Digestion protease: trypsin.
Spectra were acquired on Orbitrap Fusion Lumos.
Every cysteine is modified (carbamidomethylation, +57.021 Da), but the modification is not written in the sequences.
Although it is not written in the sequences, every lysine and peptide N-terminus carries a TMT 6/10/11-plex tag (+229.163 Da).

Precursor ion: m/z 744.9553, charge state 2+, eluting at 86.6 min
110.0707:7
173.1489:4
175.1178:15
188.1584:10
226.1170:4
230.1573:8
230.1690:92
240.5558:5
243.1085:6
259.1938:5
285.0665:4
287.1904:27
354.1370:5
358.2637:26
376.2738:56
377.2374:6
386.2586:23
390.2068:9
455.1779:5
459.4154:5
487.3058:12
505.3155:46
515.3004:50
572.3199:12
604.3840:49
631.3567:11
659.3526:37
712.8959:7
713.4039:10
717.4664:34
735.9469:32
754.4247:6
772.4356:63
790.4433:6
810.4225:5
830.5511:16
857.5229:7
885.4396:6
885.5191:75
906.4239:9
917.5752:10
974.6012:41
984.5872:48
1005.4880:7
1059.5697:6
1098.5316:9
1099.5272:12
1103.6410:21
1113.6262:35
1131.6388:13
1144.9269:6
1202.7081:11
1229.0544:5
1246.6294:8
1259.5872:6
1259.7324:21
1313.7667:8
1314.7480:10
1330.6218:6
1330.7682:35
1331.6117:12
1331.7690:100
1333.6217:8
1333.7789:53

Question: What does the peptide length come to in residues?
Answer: A total of 10 residues.

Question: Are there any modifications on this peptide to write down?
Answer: Negative.

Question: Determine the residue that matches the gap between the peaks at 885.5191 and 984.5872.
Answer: Peak-to-peak difference 99.0681; matches valine (V), residue mass 99.0684.

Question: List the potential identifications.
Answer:
* GVEGSLIVEK [high, 99%]

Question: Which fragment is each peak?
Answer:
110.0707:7 [unknown]
173.1489:4 [unknown]
175.1178:15 [unknown]
188.1584:10 [unknown]
226.1170:4 [unknown]
230.1573:8 [unknown]
230.1690:92 [intact tag]
240.5558:5 [unknown]
243.1085:6 [unknown]
259.1938:5 [a1]
285.0665:4 [unknown]
287.1904:27 [b1]
354.1370:5 [unknown]
358.2637:26 [a2]
376.2738:56 [y1]
377.2374:6 [unknown]
386.2586:23 [b2]
390.2068:9 [unknown]
455.1779:5 [unknown]
459.4154:5 [unknown]
487.3058:12 [a3]
505.3155:46 [y2]
515.3004:50 [b3]
572.3199:12 [b4]
604.3840:49 [y3]
631.3567:11 [a5]
659.3526:37 [b5]
712.8959:7 [unknown]
713.4039:10 [unknown]
717.4664:34 [y4]
735.9469:32 [prec-H2O++]
754.4247:6 [b6-H2O]
772.4356:63 [b6]
790.4433:6 [unknown]
810.4225:5 [unknown]
830.5511:16 [y5]
857.5229:7 [a7]
885.4396:6 [unknown]
885.5191:75 [b7]
906.4239:9 [unknown]
917.5752:10 [y6]
974.6012:41 [y7]
984.5872:48 [b8]
1005.4880:7 [unknown]
1059.5697:6 [unknown]
1098.5316:9 [unknown]
1099.5272:12 [unknown]
1103.6410:21 [y8]
1113.6262:35 [b9]
1131.6388:13 [unknown]
1144.9269:6 [unknown]
1202.7081:11 [y9]
1229.0544:5 [unknown]
1246.6294:8 [unknown]
1259.5872:6 [unknown]
1259.7324:21 [unknown]
1313.7667:8 [unknown]
1314.7480:10 [unknown]
1330.6218:6 [unknown]
1330.7682:35 [unknown]
1331.6117:12 [unknown]
1331.7690:100 [unknown]
1333.6217:8 [unknown]
1333.7789:53 [unknown]

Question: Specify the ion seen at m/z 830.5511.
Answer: m/z 830.5511 is identified as y5, representing the last 5 residues (LIVEK), charge 1+.

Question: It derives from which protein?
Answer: 60 kDa heat shock protein, mitochondrial (A0ABI7YC12), residues 474 to 483.

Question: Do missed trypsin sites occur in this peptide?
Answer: The peptide contains none.

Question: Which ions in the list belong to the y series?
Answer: y1, y2, y3, y4, y5, y6, y7, y8 and y9.